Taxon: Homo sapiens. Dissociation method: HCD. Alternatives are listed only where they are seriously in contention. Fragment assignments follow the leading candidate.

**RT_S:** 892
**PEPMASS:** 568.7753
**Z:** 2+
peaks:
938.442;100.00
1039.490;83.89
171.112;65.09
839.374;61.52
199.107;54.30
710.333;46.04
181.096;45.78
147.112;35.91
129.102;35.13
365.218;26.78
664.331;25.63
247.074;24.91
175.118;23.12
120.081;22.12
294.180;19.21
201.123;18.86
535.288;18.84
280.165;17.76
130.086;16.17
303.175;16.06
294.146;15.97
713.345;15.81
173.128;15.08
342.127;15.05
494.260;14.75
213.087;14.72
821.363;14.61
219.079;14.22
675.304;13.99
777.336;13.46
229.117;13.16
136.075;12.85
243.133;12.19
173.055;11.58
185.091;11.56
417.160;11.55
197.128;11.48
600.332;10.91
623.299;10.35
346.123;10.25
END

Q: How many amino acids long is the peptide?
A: Residue count: 10.

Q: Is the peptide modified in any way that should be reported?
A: No reportable modification.

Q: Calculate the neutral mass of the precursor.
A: The value is 1135.536 Da, the product of (m/z − 1.00728) and 2.

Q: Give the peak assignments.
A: 147.11 y1 | 294.18 y2 | 365.22 y3 | 494.26 y4 | 623.30 y5 | 710.33 y6 | 839.37 y7 | 938.44 y8 | 1039.49 y9 | 199.11 b2 | 129.10 y1-H2O | 130.09 y1-NH3 | 821.36 y7-H2O | 181.10 b2-H2O | 280.17 b3-H2O | 171.11 a2 | 173.13 internal TV-CO | 201.12 internal TV | 229.12 internal VE | 346.12 internal ESE | 417.16 internal SEEA | 120.08 imm F

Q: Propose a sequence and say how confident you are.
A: PTVESEEAFK
Chance of being right: 99%

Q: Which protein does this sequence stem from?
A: Mortality factor 4-like protein 2 (MORF4L2, Q15014), residues 107 to 116.

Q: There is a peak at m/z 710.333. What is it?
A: Ion: y6. m/z: 710.333. Corresponds to the last 6 residues (SEEAFK), charge 1+.